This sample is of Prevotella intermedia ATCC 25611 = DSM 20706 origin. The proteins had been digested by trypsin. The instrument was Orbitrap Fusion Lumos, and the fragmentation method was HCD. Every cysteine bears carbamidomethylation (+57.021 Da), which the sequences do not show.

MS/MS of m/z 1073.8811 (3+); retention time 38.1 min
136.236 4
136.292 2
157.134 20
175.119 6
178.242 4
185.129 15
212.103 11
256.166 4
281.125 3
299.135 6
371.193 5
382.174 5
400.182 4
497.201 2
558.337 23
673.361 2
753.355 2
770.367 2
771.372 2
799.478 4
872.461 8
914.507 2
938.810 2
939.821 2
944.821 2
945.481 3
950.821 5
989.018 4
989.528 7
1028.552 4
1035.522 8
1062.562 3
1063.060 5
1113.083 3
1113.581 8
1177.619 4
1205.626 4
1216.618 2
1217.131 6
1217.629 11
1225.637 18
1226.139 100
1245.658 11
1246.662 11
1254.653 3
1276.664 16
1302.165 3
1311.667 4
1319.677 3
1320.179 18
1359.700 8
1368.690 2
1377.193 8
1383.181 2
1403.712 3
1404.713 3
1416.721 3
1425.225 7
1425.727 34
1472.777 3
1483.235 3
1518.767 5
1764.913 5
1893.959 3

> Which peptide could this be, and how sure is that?
ALADPNSTPQTFGRPGHINPLYAQDNGVLR
Reliability: near certain, 99%

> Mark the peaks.
- 175.119: y1
- 558.337: y5
- 673.361: y6
- 872.461: y8
- 1035.522: y9
- 1245.658: y11
- 1359.700: y12
- 1472.777: y13
- 989.018: y18(2+)
- 1062.562: y19(2+)
- 1113.083: y20(2+)
- 1225.637: y22(2+)
- 1319.677: y24(2+)
- 1425.225: y26(2+)
- 185.129: b2
- 256.166: b3
- 371.193: b4
- 770.367: b8
- 1217.131: y22-NH3(2+)
- 1416.721: y26-NH3(2+)
- 157.134: a2
- 281.125: int(PNS-H2O)
- 299.135: int(PNS)
- 400.182: int(PNST)
- 989.528: y18(2+) isotope
- 1063.060: y19(2+) isotope
- 1217.629: y22-NH3(2+) isotope
- 1246.662: y11 isotope

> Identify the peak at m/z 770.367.
What appears at m/z 770.367 is b8, namely the first 8 residues (ALADPNST), charge 1+.

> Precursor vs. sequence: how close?
A theoretical m/z of 1073.8813 puts the error at -0.2 ppm.

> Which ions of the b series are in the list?
b2, b3, b4 and b8.